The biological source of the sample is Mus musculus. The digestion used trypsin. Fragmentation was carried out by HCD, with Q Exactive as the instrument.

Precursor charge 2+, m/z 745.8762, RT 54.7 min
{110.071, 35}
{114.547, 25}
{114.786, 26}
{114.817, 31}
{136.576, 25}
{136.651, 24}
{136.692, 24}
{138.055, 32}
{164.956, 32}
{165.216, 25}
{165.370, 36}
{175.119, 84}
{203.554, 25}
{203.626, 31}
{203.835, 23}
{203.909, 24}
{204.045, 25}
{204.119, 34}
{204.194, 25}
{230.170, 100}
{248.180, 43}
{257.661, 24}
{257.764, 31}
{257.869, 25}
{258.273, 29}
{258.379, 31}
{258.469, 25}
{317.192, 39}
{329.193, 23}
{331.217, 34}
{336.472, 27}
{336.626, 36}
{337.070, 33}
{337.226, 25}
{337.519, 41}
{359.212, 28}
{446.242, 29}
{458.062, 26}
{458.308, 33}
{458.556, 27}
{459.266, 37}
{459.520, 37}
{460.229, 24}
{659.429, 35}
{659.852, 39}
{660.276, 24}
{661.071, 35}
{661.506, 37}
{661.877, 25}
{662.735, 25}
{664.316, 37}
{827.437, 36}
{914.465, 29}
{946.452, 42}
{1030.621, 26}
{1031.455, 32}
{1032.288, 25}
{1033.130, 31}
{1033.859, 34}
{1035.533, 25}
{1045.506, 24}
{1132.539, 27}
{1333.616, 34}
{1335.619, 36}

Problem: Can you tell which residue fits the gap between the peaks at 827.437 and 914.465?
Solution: The match is serine (S): gap 87.028, residue mass 87.032.

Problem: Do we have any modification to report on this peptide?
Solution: Yes. To be listed: a TMT 6/10/11-plex tag on the N-terminus.

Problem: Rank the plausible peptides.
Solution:
* (tmt)-ESMSPANVEAAR 99%

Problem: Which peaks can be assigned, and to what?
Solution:
- 175.119: y1
- 230.170: whole tag
- 317.192: y3
- 331.217: a1
- 359.212: b1
- 446.242: b2
- 664.316: b4
- 827.437: y8
- 914.465: y9
- 946.452: b7
- 1045.506: b8
- 1132.539: y11

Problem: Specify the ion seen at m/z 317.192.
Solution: That peak, m/z 317.192, is y3: the last 3 residues (AAR), charge 1+.